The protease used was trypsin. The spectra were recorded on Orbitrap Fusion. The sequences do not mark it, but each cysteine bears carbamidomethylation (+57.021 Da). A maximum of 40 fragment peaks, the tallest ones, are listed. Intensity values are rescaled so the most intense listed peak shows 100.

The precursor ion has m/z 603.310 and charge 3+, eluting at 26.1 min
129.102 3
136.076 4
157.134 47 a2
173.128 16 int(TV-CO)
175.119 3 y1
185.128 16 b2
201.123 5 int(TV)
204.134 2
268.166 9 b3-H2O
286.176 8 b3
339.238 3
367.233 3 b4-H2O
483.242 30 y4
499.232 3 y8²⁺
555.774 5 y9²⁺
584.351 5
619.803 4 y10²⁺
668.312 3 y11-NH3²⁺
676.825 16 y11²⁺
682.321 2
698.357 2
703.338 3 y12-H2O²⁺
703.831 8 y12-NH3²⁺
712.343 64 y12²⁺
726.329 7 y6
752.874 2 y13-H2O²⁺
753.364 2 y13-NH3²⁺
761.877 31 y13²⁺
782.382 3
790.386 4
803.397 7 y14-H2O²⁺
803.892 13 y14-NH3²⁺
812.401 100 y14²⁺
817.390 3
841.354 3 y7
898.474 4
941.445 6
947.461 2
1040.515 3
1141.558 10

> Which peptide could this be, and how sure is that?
{"AITVANQIRDQDHNGR": 0.99}

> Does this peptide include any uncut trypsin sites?
Cleavage was missed after R9, for a total of 1.

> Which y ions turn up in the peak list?
y1, y4, y6, y7, y8, y9, y10, y11, y12, y13 and y14.

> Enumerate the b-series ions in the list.
b2 and b3.

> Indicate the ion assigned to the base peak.
m/z 812.401 corresponds to y14²⁺, i.e. the last 14 residues (TVANQIRDQDHNGR), charge 2+.